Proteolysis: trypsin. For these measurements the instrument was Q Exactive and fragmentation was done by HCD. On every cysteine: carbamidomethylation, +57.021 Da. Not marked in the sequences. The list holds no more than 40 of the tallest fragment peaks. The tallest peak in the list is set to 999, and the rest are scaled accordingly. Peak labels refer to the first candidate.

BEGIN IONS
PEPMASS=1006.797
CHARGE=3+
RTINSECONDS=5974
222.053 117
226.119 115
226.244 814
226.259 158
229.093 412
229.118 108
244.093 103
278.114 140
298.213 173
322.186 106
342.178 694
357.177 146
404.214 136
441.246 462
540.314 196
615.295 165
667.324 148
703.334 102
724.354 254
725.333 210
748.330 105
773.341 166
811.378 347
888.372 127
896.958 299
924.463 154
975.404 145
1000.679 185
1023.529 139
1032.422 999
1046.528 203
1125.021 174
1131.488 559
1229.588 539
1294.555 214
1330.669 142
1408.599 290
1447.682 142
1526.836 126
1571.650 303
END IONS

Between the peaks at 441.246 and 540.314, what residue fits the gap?
The step is 99.068; valine (V) has residue mass 99.068 and matches it.

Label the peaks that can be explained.
b2 229.093, int. DQ 244.093, int. YN 278.114, y2 322.186, b3 342.178, b4 441.246, b5 540.314, y5 773.341, y6 888.372, y7 975.404, y8 1032.422, y9 1131.488, y10 1294.555, y11 1408.599, y12 1571.650

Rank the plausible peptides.
NNLVVSGYGSTQQVYNYVGSDQCYFR [secure]